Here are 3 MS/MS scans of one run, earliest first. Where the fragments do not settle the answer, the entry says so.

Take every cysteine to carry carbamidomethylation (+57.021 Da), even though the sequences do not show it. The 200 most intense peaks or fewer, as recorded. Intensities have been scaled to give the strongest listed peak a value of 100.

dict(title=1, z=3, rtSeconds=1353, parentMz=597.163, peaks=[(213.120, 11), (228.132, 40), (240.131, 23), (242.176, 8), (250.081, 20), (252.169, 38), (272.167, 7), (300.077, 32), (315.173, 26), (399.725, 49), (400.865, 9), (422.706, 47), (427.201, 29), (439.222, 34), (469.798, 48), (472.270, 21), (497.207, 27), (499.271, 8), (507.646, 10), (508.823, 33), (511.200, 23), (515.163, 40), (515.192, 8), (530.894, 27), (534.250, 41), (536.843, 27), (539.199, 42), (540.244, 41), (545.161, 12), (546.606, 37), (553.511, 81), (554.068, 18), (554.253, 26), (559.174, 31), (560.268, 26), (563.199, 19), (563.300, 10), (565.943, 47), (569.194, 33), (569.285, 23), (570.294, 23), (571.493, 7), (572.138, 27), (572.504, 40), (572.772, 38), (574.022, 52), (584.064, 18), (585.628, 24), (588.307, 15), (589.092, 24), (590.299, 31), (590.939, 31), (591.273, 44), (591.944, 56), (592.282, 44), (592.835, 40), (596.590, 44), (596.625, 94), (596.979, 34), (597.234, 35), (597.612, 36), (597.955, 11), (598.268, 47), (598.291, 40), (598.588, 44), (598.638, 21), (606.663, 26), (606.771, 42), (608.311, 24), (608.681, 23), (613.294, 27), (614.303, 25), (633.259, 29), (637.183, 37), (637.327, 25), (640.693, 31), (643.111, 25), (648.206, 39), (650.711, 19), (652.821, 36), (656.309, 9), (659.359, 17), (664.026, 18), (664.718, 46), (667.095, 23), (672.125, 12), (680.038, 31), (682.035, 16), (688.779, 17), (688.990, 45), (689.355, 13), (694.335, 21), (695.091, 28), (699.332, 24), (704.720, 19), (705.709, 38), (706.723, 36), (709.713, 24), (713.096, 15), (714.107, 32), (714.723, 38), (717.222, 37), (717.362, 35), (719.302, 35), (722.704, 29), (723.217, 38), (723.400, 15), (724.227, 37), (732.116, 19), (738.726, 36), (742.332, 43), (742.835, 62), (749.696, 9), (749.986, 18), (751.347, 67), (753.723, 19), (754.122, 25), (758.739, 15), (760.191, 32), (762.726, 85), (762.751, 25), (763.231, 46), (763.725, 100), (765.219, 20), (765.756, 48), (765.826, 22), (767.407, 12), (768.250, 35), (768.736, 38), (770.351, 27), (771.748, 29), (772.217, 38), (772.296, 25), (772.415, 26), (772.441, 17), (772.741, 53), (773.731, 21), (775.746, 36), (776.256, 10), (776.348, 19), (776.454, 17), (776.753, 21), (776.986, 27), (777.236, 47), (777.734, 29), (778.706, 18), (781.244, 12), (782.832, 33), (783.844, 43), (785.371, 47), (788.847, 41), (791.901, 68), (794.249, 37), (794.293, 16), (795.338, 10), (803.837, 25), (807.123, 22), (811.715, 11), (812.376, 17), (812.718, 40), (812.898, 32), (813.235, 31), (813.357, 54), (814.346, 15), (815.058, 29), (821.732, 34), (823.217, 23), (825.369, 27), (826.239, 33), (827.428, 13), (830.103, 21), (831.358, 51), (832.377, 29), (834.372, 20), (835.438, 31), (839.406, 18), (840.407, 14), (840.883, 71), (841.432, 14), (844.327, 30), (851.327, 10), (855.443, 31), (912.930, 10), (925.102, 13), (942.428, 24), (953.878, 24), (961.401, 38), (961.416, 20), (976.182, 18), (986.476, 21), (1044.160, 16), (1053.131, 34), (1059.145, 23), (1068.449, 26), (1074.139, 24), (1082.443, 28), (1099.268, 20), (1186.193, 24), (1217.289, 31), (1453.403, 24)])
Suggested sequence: not identified
Observed mass: 1788.467 Da

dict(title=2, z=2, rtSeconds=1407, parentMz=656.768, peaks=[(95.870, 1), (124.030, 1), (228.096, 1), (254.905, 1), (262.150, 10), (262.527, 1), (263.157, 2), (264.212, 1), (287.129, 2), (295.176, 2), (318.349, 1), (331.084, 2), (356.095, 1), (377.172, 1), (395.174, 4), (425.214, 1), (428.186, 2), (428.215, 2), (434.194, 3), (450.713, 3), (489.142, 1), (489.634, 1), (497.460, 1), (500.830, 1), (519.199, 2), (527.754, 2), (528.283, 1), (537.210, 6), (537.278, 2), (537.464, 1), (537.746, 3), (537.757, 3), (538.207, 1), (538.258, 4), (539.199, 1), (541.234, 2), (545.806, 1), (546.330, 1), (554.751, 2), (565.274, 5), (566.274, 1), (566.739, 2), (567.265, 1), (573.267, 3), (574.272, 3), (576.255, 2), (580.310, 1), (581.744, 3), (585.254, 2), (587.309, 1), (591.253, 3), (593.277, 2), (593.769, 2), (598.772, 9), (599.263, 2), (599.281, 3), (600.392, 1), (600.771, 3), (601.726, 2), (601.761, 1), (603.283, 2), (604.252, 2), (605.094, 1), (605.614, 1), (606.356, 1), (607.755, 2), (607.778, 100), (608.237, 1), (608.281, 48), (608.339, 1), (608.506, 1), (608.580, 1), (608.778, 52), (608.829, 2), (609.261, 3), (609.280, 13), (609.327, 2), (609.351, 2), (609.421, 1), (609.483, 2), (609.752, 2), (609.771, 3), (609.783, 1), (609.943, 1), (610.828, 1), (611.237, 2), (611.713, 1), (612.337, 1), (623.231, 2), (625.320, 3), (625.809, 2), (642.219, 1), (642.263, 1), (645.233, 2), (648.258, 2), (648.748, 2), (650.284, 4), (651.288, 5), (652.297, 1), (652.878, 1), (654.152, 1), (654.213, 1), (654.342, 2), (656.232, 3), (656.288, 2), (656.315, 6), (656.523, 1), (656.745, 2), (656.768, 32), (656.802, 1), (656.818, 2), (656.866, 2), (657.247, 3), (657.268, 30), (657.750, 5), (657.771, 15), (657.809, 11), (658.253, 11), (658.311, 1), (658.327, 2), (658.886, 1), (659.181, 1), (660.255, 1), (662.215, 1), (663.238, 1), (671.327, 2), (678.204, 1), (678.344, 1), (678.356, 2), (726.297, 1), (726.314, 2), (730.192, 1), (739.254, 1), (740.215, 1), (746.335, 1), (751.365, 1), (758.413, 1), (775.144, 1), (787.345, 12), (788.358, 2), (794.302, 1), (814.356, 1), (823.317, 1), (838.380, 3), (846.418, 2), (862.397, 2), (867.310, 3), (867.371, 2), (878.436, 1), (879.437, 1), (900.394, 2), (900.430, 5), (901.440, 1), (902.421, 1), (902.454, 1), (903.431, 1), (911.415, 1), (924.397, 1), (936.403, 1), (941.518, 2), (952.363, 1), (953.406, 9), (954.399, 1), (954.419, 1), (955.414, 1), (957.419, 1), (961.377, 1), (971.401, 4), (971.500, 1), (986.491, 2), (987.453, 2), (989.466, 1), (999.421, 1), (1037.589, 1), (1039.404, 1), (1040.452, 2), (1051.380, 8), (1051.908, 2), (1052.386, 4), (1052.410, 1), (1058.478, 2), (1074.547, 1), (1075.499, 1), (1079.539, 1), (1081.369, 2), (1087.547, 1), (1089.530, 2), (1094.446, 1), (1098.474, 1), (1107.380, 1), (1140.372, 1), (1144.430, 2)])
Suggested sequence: no reliable match
Observed mass: 1311.521 Da

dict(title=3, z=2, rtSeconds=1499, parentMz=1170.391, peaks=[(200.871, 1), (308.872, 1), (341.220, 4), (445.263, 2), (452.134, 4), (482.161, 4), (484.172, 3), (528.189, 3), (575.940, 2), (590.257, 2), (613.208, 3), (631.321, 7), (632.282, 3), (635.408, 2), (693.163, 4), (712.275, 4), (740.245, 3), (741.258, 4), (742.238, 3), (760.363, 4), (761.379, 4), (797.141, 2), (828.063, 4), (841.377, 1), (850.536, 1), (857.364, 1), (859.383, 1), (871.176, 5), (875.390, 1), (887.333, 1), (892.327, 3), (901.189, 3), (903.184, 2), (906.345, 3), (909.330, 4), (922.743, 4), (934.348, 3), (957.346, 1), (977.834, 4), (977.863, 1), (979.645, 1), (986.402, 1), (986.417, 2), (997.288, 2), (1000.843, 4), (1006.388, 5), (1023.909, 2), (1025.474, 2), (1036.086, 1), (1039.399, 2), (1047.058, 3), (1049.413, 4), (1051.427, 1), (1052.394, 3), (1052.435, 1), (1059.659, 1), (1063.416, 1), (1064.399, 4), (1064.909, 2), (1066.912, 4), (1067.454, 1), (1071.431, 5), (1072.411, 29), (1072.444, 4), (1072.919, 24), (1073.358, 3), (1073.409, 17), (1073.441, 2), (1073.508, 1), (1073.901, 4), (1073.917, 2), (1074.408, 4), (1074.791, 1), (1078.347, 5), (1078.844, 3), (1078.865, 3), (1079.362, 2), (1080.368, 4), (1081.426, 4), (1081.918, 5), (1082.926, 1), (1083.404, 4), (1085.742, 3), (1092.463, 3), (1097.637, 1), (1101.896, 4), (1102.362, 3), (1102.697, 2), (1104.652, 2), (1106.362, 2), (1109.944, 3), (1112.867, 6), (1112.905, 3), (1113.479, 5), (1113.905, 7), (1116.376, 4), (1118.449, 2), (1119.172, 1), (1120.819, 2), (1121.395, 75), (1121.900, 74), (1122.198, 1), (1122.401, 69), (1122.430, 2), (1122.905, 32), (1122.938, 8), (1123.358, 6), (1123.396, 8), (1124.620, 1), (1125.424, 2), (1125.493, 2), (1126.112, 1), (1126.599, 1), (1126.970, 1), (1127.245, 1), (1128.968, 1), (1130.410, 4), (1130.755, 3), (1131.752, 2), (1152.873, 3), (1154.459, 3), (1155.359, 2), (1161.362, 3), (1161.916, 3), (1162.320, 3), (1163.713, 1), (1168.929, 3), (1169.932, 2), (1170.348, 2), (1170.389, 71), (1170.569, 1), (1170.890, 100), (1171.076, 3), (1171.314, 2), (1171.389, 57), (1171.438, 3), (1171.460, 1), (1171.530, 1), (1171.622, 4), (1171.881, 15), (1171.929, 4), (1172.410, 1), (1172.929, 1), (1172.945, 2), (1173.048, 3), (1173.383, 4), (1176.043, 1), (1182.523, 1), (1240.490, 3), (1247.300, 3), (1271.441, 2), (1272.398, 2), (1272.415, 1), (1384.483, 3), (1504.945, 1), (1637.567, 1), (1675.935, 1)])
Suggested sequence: no reliable match
Observed mass: 2338.767 Da

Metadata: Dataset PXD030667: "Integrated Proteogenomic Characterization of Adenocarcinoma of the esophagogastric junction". Taxonomy: Homo sapiens. Tissue ground in liquid nitrogen, Triton X-100 lysis, TCA precipitation, trypsin digestion; IMAC phosphopeptide enrichment for phosphoproteome; nanoElute nanoLC on 25 cm C18 column, timsTOF Pro in PASEF mode. The enzyme used for digestion was trypsin.